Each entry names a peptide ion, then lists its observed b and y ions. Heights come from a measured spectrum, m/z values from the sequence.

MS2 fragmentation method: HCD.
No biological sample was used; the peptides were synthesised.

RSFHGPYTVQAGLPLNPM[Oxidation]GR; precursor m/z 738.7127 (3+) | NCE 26
400.708 / 321 <y7++>; 423.206 / 57 <b7++>; 457.250 / 57 <y8++>; 473.730 / 132 <b8++>; 476.229 / 76 <y4+>;
523.264 / 132 <b9++>; 528.268 / 76 <b4+>; 585.289 / 76 <b5+>; 587.294 / 434 <b10++>; 590.271 / 94 <y5+>;
622.812 / 377 <b11++>; 651.323 / 868 <b12++>; 703.356 / 19 <y6+>; 707.865 / 453 <b13++>; 800.408 / 1000 <y7+>;
869.955 / 38 <b16++>; 913.492 / 57 <y8+>; 946.453 / 38 <b8+>; 970.514 / 245 <y9+>; 1041.551 / 170 <y10+>;
1045.521 / 151 <b9+>; 1169.609 / 94 <y11+>; 1301.639 / 19 <b12+>; 1414.723 / 113 <b13+>

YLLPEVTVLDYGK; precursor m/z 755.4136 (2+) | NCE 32
147.113 / 20 <y1+>; 204.134 / 50 <y2+>; 277.155 / 1000 <b2+>; 367.198 / 150 <y3+>; 390.239 / 40 <b3+>;
482.225 / 100 <y4+>; 560.798 / 340 <y10++>; 595.309 / 150 <y5+>; 617.340 / 50 <y11++>; 694.377 / 70 <y6+>;
795.425 / 170 <y7+>; 894.493 / 150 <y8+>; 1023.536 / 90 <y9+>; 1120.589 / 480 <y10+>; 1233.672 / 60 <y11+>

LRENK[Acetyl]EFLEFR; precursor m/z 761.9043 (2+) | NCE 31
175.119 / 310 <y1+>; 270.192 / 50 <b2+>; 322.187 / 1000 <y2+>; 399.235 / 20 <b3+>; 406.717 / 40 <b6++>;
451.230 / 90 <y3+>; 480.251 / 20 <b7++>; 513.278 / 40 <b4+>; 564.314 / 60 <y4+>; 683.383 / 20 <b5+>;
705.362 / 80 <y10++>; 711.382 / 260 <y5+>; 812.426 / 220 <b6+>; 840.425 / 120 <y6+>; 959.495 / 200 <b7+>;
1010.531 / 120 <y7+>; 1072.579 / 180 <b8+>; 1124.573 / 160 <y8+>; 1201.621 / 880 <b9+>; 1253.616 / 310 <y9+>;
1348.690 / 120 <b10+>

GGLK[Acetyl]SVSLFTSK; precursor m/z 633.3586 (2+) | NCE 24
147.113 / 20 <y1+>; 228.134 / 100 <b3+>; 234.145 / 80 <y2+>; 335.193 / 140 <y3+>; 398.240 / 330 <b4+>;
482.261 / 130 <y4+>; 485.272 / 90 <b5+>; 519.795 / 400 <y9++>; 576.337 / 240 <y10++>; 584.340 / 50 <b6+>;
595.345 / 80 <y5+>; 604.848 / 30 <y11++>; 671.372 / 20 <b7+>; 682.377 / 360 <y6+>; 781.445 / 270 <y7+>;
784.456 / 20 <b8+>; 868.477 / 1000 <y8+>; 931.525 / 30 <b9+>; 1032.572 / 10 <b10+>; 1038.583 / 230 <y9+>